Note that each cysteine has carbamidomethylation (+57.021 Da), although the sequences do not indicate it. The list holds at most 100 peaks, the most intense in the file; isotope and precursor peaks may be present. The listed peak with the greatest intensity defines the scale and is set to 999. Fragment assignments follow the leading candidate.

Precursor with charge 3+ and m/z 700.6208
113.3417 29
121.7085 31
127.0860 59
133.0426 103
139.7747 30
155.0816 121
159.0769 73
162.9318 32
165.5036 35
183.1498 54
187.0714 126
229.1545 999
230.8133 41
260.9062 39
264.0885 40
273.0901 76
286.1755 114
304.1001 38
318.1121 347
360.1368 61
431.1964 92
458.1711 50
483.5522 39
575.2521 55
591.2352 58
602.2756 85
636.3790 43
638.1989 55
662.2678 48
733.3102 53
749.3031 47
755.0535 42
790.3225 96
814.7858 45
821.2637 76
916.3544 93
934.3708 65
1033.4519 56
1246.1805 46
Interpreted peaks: {"229.15": "y2", "286.18": "y3", "602.28": "y7", "733.31": "y8", "187.07": "b2", "318.11": "b3", "431.20": "b4", "591.24": "b5", "662.27": "b6", "790.32": "b8", "934.37": "b10", "1033.45": "b11", "916.35": "b10-18", "159.08": "a2", "127.09": "int GP-28", "155.08": "int GP", "360.14": "int CAGA", "133.04": "C(cam) immonium"}
Possible peptides: {"DAMICAGASGVSSCMGDSGGPL": "very strong"}
Modified residues: only the fixed ones
Elemental formula: C81H134N24O33S4
Precursor mass error: -1.1 ppm
Intensity explained: 74%
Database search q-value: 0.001
Measured neutral mass: 2098.841 Da

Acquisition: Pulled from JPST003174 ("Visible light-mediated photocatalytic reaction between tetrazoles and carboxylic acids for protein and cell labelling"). Recorded for this sample: material: chymotrypsinogen protein. Proteolysis was carried out with trypsin. Fragmentation | HCD.